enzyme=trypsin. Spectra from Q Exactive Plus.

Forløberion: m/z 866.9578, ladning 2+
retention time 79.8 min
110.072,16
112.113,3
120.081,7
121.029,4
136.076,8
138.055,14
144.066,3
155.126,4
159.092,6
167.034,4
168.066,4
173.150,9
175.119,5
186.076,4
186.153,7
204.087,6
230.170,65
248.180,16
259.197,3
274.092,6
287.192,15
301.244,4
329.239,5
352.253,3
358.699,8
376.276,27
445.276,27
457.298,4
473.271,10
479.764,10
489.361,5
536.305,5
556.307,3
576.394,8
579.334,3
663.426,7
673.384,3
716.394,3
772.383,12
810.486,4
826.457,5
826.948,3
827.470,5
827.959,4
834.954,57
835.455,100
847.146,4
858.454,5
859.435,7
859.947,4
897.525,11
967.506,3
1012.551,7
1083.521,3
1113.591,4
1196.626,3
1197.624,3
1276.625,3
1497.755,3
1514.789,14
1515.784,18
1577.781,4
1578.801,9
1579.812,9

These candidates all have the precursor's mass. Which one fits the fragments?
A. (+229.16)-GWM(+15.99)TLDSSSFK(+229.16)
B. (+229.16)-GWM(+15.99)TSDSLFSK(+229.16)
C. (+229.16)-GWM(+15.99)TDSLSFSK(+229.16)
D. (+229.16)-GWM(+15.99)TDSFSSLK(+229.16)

Option D, (+229.16)-GWM(+15.99)TDSFSSLK(+229.16). Matched b and y ions per candidate: 5 for A, 6 for B, 7 for C and 10 for D.

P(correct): 90%
Peak labels: imm F at 120.081, imm W at 159.092, intact tag at 230.170, a1 at 259.197, b1 at 287.192, y1 at 376.276, a2 at 445.276, b2 at 473.271, y2 at 489.361, b3-CH4SO at 556.307, y3 at 576.394, y4 at 663.426, b5-CH4SO at 772.383, y5 at 810.486, precursor-CH4SO²⁺ at 834.954, precursor-CH4SO²⁺ 13C at 835.455, y6 at 897.525, y7 at 1012.551, y8 at 1113.591